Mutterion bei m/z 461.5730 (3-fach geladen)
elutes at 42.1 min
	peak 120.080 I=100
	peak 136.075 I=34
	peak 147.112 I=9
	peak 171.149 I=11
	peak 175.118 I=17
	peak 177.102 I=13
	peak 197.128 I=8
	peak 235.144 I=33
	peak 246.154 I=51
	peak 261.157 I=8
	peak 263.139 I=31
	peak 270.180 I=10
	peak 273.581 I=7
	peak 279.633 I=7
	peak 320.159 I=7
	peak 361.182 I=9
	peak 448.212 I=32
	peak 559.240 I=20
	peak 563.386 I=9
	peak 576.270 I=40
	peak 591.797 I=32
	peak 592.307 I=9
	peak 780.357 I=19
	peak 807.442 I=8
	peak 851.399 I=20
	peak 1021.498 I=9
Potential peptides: {"VYVGLAGFQSDAR": 0.99}
Elemental formula: C62H95N17O19
Calculated mass: 1381.6990 Da
Mass error: -1.3 ppm
Matched intensity: 81%
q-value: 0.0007
Order not shown by the fragments: V1-Y2, G4-L5, G7-F8
Assignments: 175.118 [y_1]; 246.154 [y_2]; 361.182 [y_3]; 448.212 [y_4]; 576.270 [y_5]; 780.357 [y_7]; 851.399 [y_8]; 1021.498 [y_10]; 263.139 [b_2]; 807.442 [b_8]; 559.240 [y_5-NH3]; 279.633 [y_5-H2O(2+)]; 235.144 [a_2]; 270.180 [internal VGL]; 320.159 [internal YVG]; 120.080 [immonium F]; 136.075 [immonium Y]

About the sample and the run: organism=Caenorhabditis elegans. Recorded for this sample: material: embryos; treatment: heat stress (26 °C); extract: GFP-Trap immunoprecipitation. The sample was digested using trypsin. Fragmentation by HCD; spectra measured on Orbitrap Exploris 480.